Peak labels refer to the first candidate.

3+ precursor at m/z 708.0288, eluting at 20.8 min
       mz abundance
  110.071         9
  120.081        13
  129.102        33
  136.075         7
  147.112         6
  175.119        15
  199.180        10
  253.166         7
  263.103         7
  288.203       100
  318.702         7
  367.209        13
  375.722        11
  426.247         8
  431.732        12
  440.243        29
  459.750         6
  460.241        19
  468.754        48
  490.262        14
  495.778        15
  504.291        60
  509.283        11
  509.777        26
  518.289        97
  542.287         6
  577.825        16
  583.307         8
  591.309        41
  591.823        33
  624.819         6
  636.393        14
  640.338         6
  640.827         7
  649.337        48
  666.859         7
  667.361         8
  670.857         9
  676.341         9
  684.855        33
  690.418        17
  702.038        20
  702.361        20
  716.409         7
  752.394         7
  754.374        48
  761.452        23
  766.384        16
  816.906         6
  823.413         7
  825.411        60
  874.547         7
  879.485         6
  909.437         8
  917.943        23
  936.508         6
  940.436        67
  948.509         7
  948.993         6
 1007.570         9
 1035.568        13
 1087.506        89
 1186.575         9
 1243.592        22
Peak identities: y2 (288.203), b9^2+ (518.289), y9 (1087.506), y8 (940.436), y7 (825.411), b11^2+ (649.337), b8^2+ (468.754), y6 (754.374), y5 (591.309), b12^2+ (684.855), b10^2+ (591.823), b7^2+ (440.243), b9-NH3^2+ (509.777), b16^2+ (917.943), y11 (1243.592), b8-NH3^2+ (460.241), b13^2+ (766.384), y1 (175.119), b5 (636.393), y4 (490.262), b6-NH3^2+ (367.209), imm. F (120.081), b9 (1035.568), b7-NH3^2+ (431.732), b6^2+ (375.722), b9-H2O^2+ (509.283), a9 (1007.570), y10 (1186.575), imm. H (110.071), b12-NH3^2+ (676.341), b10-NH3^2+ (583.307), b11-NH3^2+ (640.827), imm. Y (136.075), b2-NH3 (253.166), b5^2+ (318.702), int. FD (263.103), b11-H2O^2+ (640.338), b8 (936.508), b7 (879.485), b14^2+ (816.906), b8-H2O^2+ (459.750)
Top candidate: IRKTHNEGVFDAYTSDIR
Probability correct: 0.99
PTMs: none; Chemical formula: C92H144N28O30; Theoretical neutral mass: 2121.0603 Da; Error: +2.0 ppm; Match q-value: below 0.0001; Species: Akkermansia muciniphila

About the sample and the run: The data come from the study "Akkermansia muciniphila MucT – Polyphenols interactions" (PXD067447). Derived from Akkermansia muciniphila ATCC BAA-835. Cleavage enzyme: trypsin. The fragmentation method was HCD, and the measurements were made on Orbitrap Exploris 480.